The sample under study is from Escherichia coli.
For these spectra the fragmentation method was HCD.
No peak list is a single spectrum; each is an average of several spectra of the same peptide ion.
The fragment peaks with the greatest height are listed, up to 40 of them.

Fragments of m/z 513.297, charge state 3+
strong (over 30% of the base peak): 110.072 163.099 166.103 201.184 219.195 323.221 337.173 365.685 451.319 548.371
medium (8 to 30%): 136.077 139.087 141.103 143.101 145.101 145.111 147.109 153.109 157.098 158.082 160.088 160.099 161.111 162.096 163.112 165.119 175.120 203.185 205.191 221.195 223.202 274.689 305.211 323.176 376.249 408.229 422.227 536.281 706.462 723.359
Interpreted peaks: Imm-H 110.072; y2++ 274.689; tag ion 305.211; b3++ 337.173; b4++ 365.685; b1 376.249; b5++ 422.227; y1 451.319; b2 536.281; y2 548.371
Possible identities: {"[+304.2054]-AC[+57.0215]HGLFPK[+304.2054]": 0.99}
Modified residues: an iTRAQ 8-plex tag on the N-terminus, carbamidomethylation on C2 and an iTRAQ 8-plex tag on K8
Elemental formula: C56[13C]14H112N18[15N]2O16S
Calculated monoisotopic mass: 1536.8696 Da
Explained intensity: 37%
Cleavages seen: 7 of 7
Taxon: Escherichia coli